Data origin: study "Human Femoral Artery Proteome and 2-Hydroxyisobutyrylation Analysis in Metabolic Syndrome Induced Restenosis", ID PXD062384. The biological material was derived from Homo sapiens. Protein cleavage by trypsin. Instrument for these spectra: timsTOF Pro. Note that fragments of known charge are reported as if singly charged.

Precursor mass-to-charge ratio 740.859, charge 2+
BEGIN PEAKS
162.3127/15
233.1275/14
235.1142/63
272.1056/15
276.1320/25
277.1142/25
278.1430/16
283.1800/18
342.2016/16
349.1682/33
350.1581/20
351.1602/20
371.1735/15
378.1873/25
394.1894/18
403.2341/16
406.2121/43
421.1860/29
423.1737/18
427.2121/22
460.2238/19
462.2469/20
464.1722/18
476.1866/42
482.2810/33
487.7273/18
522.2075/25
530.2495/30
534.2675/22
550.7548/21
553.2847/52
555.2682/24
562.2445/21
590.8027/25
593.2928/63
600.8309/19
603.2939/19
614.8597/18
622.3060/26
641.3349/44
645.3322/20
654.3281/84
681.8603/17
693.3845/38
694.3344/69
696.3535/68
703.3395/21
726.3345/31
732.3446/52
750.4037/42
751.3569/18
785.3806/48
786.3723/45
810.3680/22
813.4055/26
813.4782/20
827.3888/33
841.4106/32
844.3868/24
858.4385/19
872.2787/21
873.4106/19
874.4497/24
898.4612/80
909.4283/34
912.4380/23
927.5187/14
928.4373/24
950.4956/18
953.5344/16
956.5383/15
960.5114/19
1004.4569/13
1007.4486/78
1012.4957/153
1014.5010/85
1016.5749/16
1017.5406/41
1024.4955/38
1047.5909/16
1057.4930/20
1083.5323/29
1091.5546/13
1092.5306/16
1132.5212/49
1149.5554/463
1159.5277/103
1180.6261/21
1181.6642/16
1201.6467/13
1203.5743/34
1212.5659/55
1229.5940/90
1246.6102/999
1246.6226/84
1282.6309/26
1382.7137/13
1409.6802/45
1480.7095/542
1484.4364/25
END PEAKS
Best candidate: AYPHNLMTFQMK - confident, 99%
Mods: none; Elemental formula: C67H101N17O17S2; Monoisotopic mass: 1479.7003 Da; Intensity explained: 58%; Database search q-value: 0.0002; Species: Homo sapiens; Precursor neutral mass: 1479.703 Da
Peak assignments:
1246.6102: y10
1480.7095: parent
1149.5554: y9
1012.4957: y8
1229.5940: y10-NH3
654.3281: y5
898.4612: y7
694.3344: int(PHNLMT)
696.3535: b6
553.2847: y4
732.3446: parent-NH3^2+
1132.5212: y9-NH3
785.3806: y6
1409.6802: y11
406.2121: y3
1203.5743: b10
827.3888: b7
928.4373: b8
810.3680: b7-NH3
1057.4930: b9-H2O
462.2469: int(PHNL)
460.2238: int(NLMT)